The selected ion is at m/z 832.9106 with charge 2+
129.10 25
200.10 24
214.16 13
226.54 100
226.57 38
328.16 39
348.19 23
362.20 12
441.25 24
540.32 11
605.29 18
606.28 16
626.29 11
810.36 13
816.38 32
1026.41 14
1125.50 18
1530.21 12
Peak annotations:
200.10	b2
328.16	b3
362.20	y4
441.25	b4
540.32	b5
606.28	y6
810.36	y8
1125.50	y11
Top candidate: AQQLVVTDGFDEKASG (confidence 90%)
Mods: none
Monoisotopic mass: 1663.8053 Da
Share of listed intensity explained: 36%
Bonds covered: 7 of 15
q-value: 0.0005
Protein: Aldehyde dehydrogenase domain-containing protein (FOMPIDRAFT_1168103, S8DXK2)
Neutral mass: 1663.807 Da
Stretches of unproven order: A1-Q2, V6-D8, G9-F10, D11-E12, K13-G16

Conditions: The sample under study is from Fomitopsis pinicola. Digest: trypsin. Measurements were performed with Orbitrap Exploris 480 as the instrument.